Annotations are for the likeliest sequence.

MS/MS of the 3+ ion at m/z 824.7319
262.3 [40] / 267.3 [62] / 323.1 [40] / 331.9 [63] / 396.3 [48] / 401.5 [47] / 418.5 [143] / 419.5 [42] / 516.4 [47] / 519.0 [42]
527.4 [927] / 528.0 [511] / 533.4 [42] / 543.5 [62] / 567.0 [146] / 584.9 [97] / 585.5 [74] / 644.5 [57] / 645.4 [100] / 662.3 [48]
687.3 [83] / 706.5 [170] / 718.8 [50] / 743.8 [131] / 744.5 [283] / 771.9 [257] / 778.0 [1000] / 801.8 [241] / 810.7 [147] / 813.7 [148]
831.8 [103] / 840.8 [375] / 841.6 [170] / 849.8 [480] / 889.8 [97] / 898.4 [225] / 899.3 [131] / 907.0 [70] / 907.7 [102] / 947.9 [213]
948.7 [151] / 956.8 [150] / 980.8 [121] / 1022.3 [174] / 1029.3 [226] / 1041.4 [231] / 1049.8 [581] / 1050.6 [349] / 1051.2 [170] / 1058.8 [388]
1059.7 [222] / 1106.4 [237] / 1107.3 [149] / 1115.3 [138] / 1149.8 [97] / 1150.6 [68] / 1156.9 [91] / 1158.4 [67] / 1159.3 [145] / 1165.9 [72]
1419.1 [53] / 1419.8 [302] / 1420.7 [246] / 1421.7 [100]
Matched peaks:
ion	m/z
y2 +SR	262.3
y3 +R	418.5
y4^2 +D	267.3
y5 +E	662.3
y5^2	331.9
y8^2 +YVE	527.4
y9^2 +D	584.9
y13^2	849.8
y13^3	567.0
y14^2 +D	907.0
y15^2 +V	956.8
y16^3 +F	687.3
y17^2 +G	1058.8
y18^2 +L	1115.3
y18^3	743.8
y19^2 +T	1165.9
b13	1419.8
b20^2	1149.8
b6-H2O	543.5
y3 M+1	419.5
b13 M+1	1420.7
Best hit: AATLGFVDLMREDYVEEDRSR
Confidence: 99%
Other candidates: nothing close
Modified residues: none
Mass error: -0.5 ppm
Share of listed intensity explained: 33%
Backbone bonds with an ion: 14 of 20
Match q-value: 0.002
Protein match: Ribulose bisphosphate carboxylase large chain (cbbL, Q44176)
Neutral mass: 2471.174 Da

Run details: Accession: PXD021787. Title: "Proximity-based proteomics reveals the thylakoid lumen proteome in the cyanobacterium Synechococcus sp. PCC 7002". Species listed for the study: Synechococcus sp. and Picosynechococcus sp. PCC 7002. APEX2 proximity labelling was used to map the thylakoid lumen proteome of the cyanobacterium Synechococcus sp. PCC 7002. Biotinylated proteins from cells expressing lumen-targeted PsbU-APEX2 were compared with those from cells expressing cytoplasmic GFP-APEX2 (two independent samples each) by label-free proteomics. Recorded for this sample: strain: PCC 7002; material: cells; medium: A+ medium, 37 °C, continuous light; treatment: biotin-phenol 2.5 mM 30 min then H2O2 10 mM 1 min (APEX2 labelling); extract: streptavidin enrichment of biotinylated proteins, on-bead trypsin digest. The protease here was trypsin. Recorded on Q Exactive HF-X. Expect fragment mass errors of up to 0.5 m/z.